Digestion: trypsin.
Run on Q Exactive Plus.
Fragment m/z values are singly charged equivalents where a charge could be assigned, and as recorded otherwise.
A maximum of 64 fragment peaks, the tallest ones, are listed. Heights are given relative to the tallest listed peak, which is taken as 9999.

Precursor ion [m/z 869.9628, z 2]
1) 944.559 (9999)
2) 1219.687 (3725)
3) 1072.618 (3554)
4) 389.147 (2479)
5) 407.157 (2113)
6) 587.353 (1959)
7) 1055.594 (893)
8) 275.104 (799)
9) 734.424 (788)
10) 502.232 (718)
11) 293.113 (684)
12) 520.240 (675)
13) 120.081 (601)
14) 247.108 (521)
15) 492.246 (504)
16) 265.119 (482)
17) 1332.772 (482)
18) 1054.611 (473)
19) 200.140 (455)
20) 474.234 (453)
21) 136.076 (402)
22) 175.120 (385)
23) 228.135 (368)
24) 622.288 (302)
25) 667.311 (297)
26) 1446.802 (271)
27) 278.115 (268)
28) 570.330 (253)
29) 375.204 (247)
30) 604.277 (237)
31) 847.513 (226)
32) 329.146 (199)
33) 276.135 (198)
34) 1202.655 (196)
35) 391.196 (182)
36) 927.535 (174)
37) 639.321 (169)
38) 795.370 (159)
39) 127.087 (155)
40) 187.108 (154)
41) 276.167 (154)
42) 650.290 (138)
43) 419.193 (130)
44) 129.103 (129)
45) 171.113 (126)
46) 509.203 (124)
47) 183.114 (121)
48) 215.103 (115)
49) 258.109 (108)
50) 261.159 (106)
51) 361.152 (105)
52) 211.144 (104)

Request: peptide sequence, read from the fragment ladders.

Charge 2+ and m/z 869.9628 put the neutral mass of the precursor at 1737.911 Da.

y-ion series, C-terminus onward, starting at 19.018 (water plus a proton):
y1 175.120: +156.102 = R
y2 276.167: +101.047 = T
y(n) 587.353: +311.186 = unidentified residues
y(n) 734.424: +147.071 = F
y(n) 847.513: +113.089 = L/I
y(n) 944.559: +97.046 = P
y(n) 1072.618: +128.059 = Q
y(n) 1219.687: +147.069 = F
y(n) 1332.772: +113.085 = L/I
y(n) 1446.802: +114.030 = N
Delta (MH+ - last y): 292.12 = a gap that fits E + Y (order open)

b ions in order from the N-terminus, measured from a proton (1.007):
b2 293.113: +292.106 = a gap that fits E + Y (order open)
b3 407.157: +114.044 = N
b4 520.240: +113.083 = L/I
b5 667.311: +147.071 = F
b6 795.370: +128.059 = Q

What the steps support is [292.106]NLFQPLF[311.186]TR; they leave the rest open. L = Leu or Ile.

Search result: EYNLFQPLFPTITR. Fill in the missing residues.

EY accounts for the 292.106 gap (calc. 292.106).
PTI accounts for the 311.186 gap (calc. 311.185).
Calculated mass 1737.909 Da; observed 1737.911 Da.

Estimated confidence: high
Annotation: {"imm. F": 120.081, "imm. Y": 136.076, "y1": 175.120, "internal NL-CO": 200.140, "internal PL": 211.144, "internal NL": 228.135, "internal LF": 261.159, "a2": 265.119, "b2-H2O": 275.104, "internal FQ": 276.135, "y2": 276.167, "internal YN": 278.115, "b2": 293.113, "internal NLF": 375.204, "b3-H2O": 389.147, "internal YNL": 391.196, "b3": 407.157, "a4": 492.246, "b4-H2O": 502.232, "b4": 520.240, "y5-NH3": 570.330, "y5": 587.353, "b5-NH3": 650.290, "b5": 667.311, "y6": 734.424, "b6": 795.370, "y7": 847.513, "y8-NH3": 927.535, "y8": 944.559, "y9-H2O": 1054.611, "y9-NH3": 1055.594, "y9": 1072.618, "y10-NH3": 1202.655, "y10": 1219.687, "y11": 1332.772, "y12": 1446.802}